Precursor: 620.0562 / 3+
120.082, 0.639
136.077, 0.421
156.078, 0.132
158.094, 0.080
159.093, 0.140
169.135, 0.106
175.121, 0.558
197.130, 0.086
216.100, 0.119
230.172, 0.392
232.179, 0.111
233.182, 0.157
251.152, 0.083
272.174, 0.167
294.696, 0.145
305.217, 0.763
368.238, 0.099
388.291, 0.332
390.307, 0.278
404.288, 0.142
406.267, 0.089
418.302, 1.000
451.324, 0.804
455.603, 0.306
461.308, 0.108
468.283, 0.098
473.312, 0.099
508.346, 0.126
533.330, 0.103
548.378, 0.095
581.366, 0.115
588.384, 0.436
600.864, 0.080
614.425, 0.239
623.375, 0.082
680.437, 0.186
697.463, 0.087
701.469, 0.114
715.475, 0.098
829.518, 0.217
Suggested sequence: (tmtpro)-IPVTNLSQLHK(tmtpro)
Posterior probability: 0.99
Chemical formula: C72[13C]14H146N18[15N]4O22 | Theoretical neutral mass: 1857.1333 Da | Precursor mass error: +7.2 ppm | Intensity explained: 44% | Backbone bonds with an ion: 7 of 10 | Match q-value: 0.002 | From protein: Receptor-type tyrosine-protein phosphatase eta (Ptprj, Q64455) | Protein's organism: Mus musculus | Precursor neutral mass: 1857.147 Da | Order not fixed by the main ion series: P2-V3, L6-Q8
Fragment ions:
y1 +K(tmtpro): 451.324
y2 +H: 588.384
y2^2+: 294.696
y3 +L: 701.469
b1 +(tmtpro)-I: 418.302
b3 +PV: 614.425
b4 +T: 715.475
b5 +N: 829.518
b4-H2O: 697.463
a1: 390.307
tag ion: 305.217

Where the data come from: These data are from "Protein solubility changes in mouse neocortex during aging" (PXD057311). Source organism: Mus musculus. The study examines how protein solubility changes in mouse neocortex during aging, profiling the insoluble proteome (insolubilome) as a readout of proteostasis. Neocortex tissue fractions from mice of different ages were labelled with 18-plex TMT, pooled and fractionated, so every run contains all conditions. Sample conditions: run type: fraction series; material: neocortex; fraction: basic pH fraction 30. The peptides result from digestion with trypsin. Spectra from Orbitrap Exploris 480, fragmentation method HCD.